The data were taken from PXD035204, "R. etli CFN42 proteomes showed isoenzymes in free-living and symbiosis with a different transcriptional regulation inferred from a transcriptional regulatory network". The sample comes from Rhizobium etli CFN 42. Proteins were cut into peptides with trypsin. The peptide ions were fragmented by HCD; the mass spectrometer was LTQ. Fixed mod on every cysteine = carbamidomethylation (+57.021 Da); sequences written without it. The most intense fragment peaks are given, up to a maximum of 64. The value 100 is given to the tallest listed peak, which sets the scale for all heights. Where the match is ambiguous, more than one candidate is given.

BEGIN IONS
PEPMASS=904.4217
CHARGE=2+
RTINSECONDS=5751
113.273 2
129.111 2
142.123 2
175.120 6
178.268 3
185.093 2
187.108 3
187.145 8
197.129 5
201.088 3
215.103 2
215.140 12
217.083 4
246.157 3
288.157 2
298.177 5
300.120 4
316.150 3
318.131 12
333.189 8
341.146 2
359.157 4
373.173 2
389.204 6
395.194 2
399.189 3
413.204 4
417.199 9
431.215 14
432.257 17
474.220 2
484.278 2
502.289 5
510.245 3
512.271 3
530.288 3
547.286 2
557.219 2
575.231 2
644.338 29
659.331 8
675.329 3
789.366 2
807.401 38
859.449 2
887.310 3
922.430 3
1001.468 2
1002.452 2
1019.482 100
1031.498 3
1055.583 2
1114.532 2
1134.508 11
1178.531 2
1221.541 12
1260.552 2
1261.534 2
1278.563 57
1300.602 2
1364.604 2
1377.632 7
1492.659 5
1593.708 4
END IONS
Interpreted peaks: 175.120: y1 +R | 246.157: y2 +A | 333.189: y3 +S | 432.257: y4 +V | 547.286: y5 +D | 644.338: y6 +P | 807.401: y7 +Y | 922.430: y8 +D | 1019.482: y9 +P | 510.245: y9^2 | 1134.508: y10 +D | 1221.541: y11 +S | 1278.563: y12 +G | 1377.632: y13 +V | 1492.659: y14 +D | 1593.708: y15 +T | 215.140: b2 +IT | 431.215: b4 +TD | 530.288: b5 +V | 789.366: b8 +GSD | 1001.468: y9-H2O | 1002.452: y9-NH3 | 1260.552: y12-H2O | 197.129: b2-H2O | 298.177: b3-H2O | 413.204: b4-H2O | 512.271: b5-H2O | 187.145: a2 | 502.289: a5 | 187.108: int VS | 215.103: int DV | 217.083: int TD | 300.120: int SDP | 316.150: int TDV | 318.131: int TTD | 359.157: int DVGS | 373.173: int TDVG | 399.189: int PDVS | 417.199: int TTDV
Best candidate: ITTDVGSDPDYPDVSAR - high, 99%
Elemental formula: C76H118N20O31 | Mass error: +0.9 ppm | Explained intensity: 86% | Bond coverage: 15 of 16 | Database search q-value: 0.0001 | Source protein: Isoleucine--tRNA ligase (ileS, Q2KBZ3) | Protein positions: 940-956 | Protein's organism: Rhizobium etli | Observed mass: 1806.829 Da